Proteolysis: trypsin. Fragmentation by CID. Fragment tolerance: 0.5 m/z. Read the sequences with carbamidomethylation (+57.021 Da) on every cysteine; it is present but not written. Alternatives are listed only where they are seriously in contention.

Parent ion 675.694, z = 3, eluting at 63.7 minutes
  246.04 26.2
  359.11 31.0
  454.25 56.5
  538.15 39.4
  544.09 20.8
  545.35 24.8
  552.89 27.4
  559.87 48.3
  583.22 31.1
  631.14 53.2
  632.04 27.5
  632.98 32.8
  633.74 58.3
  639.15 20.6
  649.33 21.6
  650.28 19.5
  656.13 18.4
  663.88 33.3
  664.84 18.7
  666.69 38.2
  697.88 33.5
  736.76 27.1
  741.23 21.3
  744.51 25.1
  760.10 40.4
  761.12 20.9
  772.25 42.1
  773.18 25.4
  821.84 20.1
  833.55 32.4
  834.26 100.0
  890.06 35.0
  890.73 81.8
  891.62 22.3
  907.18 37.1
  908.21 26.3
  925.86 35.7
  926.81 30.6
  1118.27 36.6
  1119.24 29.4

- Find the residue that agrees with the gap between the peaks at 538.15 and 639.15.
  Peak-to-peak difference 101.00; matches threonine (T), residue mass 101.05.

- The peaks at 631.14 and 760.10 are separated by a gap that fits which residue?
  Observed difference: 128.96. Matching residue: glutamate (E). Residue mass: 129.04.

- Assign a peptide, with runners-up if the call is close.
  VPVLETPEGPVFESNAIAR
Estimated probability: 98%
Competing matches: nothing close

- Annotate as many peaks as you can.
  y(2) (246.04) | y(3) (359.11) | y(8)^2 (454.25) | b(5) (538.15) | y(5) (544.09) | b(11)^2 (559.87) | y(6) (631.14) | y(6) 13C (632.04) | b(12)^2 (633.74) | b(6) (639.15) | b(13)^2 (697.88) | b(14)^2 (741.23) | y(14)^2 (744.51) | y(7) (760.10) | y(7) 13C (761.12) | b(16)^2 (834.26) | b(17)^2 (890.73) | y(8) (907.18) | y(8) 13C (908.21) | b(18)^2 (925.86) | b(11) (1118.27) | b(11) 13C (1119.24)

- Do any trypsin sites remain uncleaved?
  Missed cleavages: none.

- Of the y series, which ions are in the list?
  y2, y3, y5, y6, y7, y8 and y14.

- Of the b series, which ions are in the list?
  b5, b6, b11, b12, b13, b14, b16, b17 and b18.

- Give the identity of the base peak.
  The peak at m/z 834.26 is b(16)^2: the first 16 residues (VPVLETPEGPVFESNA), charge 2+.